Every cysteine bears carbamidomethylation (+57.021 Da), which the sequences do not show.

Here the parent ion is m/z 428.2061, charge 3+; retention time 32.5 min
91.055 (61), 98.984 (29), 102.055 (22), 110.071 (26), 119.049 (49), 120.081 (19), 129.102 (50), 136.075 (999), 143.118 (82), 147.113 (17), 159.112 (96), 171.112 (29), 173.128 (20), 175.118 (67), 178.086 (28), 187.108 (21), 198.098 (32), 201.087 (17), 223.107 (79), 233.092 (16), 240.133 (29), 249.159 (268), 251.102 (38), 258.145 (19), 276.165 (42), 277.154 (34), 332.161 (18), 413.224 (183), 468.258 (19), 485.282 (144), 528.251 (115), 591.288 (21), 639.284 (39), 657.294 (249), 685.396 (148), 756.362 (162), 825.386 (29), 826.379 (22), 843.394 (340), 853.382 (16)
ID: YLYSVEDHTR [99%]
Modified residues: none
Formula: C57H83N15O19
Calculated monoisotopic mass: 1281.5990 Da
Explained intensity: 76%
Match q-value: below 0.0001
Observed mass: 1281.596 Da
Residues whose order the peaks leave open: Y1-L2
Peak annotations: imm E = 102.055 | imm H = 110.071 | imm Y = 136.075 | int. SV-CO = 159.112 | y1 = 175.118 | int. SV = 187.108 | int. YS-CO = 223.107 | int. YS-H2O = 233.092 | a2 = 249.159 | int. YS = 251.102 | y2 = 276.165 | b2 = 277.154 | y3 = 413.224 | y4 = 528.251 | y5-H2O = 639.284 | y5 = 657.294 | y6 = 756.362 | y7-H2O = 825.386 | y7 = 843.394

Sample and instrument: Source organism: Schistosoma mansoni. Enzyme used for proteolysis: trypsin. MS instrument: Q Exactive HF.